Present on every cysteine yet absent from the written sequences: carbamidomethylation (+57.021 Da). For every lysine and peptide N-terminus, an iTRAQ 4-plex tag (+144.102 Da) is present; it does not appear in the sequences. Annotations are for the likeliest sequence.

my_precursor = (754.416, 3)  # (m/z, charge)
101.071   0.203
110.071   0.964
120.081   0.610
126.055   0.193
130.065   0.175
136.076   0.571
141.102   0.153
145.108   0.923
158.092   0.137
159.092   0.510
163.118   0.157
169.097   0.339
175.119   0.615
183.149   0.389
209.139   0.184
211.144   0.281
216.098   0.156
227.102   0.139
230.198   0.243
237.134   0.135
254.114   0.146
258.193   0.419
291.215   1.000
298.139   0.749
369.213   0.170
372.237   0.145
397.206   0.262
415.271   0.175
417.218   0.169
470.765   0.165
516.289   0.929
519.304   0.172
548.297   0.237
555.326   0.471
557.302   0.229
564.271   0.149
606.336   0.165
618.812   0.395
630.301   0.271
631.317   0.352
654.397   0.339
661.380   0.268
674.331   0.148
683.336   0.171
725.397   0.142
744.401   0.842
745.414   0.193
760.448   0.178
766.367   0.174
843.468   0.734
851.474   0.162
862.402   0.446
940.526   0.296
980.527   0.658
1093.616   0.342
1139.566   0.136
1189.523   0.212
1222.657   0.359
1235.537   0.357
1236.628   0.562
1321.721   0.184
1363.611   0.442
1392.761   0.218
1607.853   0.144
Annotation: 175.119 (y1) | 417.218 (y4) | 516.289 (y5) | 631.317 (y6) | 744.401 (y7) | 843.468 (y8) | 980.527 (y9) | 1093.616 (y10) | 1222.657 (y11) | 1321.721 (y12) | 1392.761 (y13) | 1607.853 (y15) | 258.193 (b1) | 555.326 (b4) | 654.397 (b5) | 940.526 (b8) | 158.092 (y1-17) | 851.474 (b7-18) | 230.198 (a1) | 298.139 (PAE internal) | 397.206 (PAEV internal) | 101.071 (Q immonium) | 110.071 (H immonium) | 145.108 (tag ion)
Assignment: LPAEVSQAVELHVLDVAGNR [99%]
Elemental formula: C96[13C]3H165N28[15N]O31
Theoretical neutral mass: 2260.2297 Da
Bonds covered: 14 of 19
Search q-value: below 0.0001
Protein: Leucine-rich repeat-containing protein 1 (Lrrc1, Q80VQ1)
Location: 350-369
Protein's organism: Mus musculus
Observed mass: 2260.226 Da

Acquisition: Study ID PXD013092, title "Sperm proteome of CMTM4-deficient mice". Origin (species): Mus musculus. Recorded for this sample: material: sperm; itraq mix: Cmtm4 knockout and wild type. Digestion protease: trypsin. The data come from Q Exactive.